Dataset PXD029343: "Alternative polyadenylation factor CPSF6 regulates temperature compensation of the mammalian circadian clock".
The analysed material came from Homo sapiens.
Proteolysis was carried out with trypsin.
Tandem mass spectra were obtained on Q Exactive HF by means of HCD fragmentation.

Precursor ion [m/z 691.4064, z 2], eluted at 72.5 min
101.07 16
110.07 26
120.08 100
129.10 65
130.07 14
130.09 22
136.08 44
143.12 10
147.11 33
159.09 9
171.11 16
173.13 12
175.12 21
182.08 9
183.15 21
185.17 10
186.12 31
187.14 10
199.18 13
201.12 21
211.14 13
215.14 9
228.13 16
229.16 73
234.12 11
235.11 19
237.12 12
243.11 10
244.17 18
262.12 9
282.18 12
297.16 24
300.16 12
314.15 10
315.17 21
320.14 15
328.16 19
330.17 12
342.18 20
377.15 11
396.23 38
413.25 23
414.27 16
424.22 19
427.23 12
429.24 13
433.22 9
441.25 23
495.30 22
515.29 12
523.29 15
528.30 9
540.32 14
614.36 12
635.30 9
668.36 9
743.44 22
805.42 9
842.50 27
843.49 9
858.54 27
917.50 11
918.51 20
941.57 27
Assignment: LGGNVVVSLEGKPL
Certainty: very strong, 99%
Elemental formula: C62H108N16O19
Monoisotopic mass: 1380.7977 Da
Mass error: +0.4 ppm
Share of listed intensity explained: 32%
Bond coverage: 8 of 13
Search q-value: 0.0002
Source protein: Cofilin-2 (CFL2, Q9Y281)
Location: 153-166
Precursor neutral mass: 1380.798 Da
Assignments:
- y2, 229.16
- y4, 414.27
- y7, 743.44
- y8, 842.50
- y9, 941.57
- b2, 171.11
- b3, 228.13
- b4, 342.18
- b5, 441.25
- b6, 540.32
- y2-H2O, 211.14
- b5-NH3, 424.22
- b6-NH3, 523.29
- a2, 143.12
- a5, 413.25
- int(EGK-H2O), 297.16
- int(EGK), 315.17
- int(SLE), 330.17
- int(VSLE), 429.24